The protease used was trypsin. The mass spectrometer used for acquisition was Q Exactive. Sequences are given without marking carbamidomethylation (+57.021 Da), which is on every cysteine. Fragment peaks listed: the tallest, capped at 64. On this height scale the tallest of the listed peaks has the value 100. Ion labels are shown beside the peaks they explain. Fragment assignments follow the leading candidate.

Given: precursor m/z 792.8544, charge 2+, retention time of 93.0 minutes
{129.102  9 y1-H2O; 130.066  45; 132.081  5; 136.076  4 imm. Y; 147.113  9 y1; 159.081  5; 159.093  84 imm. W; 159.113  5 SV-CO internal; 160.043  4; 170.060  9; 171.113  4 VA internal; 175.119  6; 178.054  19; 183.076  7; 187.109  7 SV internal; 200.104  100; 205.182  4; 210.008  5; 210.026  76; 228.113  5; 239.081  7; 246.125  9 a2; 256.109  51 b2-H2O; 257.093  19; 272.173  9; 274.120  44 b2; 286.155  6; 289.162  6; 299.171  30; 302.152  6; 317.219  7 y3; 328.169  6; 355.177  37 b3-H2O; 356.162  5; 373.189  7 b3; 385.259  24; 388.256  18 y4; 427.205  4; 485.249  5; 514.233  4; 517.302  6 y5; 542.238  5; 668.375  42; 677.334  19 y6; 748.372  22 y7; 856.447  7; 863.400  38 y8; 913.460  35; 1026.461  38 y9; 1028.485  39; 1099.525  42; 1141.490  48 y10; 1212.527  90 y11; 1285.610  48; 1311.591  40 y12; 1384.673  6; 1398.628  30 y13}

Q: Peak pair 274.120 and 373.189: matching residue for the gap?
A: The spacing of 99.069 matches valine (V), whose residue mass is 99.068.

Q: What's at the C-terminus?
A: That is lysine (K).

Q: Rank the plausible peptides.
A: WSVADYDACEAGIK
P(correct): 99%